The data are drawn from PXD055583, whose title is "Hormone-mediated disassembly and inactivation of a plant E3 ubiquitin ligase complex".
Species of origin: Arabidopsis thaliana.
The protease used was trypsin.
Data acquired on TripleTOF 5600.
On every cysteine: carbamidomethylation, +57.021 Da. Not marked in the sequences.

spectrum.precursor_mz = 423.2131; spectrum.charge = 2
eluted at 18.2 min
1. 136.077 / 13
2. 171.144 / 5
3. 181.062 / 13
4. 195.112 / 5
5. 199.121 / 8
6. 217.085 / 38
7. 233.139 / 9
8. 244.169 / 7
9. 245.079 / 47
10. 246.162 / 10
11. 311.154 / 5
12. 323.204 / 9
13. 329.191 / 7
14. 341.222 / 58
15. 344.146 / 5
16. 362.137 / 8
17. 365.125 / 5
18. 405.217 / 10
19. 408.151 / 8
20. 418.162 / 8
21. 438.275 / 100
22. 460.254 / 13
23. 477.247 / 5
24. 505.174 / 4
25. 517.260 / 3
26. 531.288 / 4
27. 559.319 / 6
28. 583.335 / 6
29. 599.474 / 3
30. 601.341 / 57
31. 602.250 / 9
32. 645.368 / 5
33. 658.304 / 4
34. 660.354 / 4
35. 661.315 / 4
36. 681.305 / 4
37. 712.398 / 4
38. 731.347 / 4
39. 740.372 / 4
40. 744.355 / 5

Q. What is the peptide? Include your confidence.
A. DEYPPPK - fairly confident

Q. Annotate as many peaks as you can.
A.
y2	244.17
y3	341.22
y4	438.28
y5	601.34
b2	245.08
b5	602.25
a2	217.09
imm. Y	136.08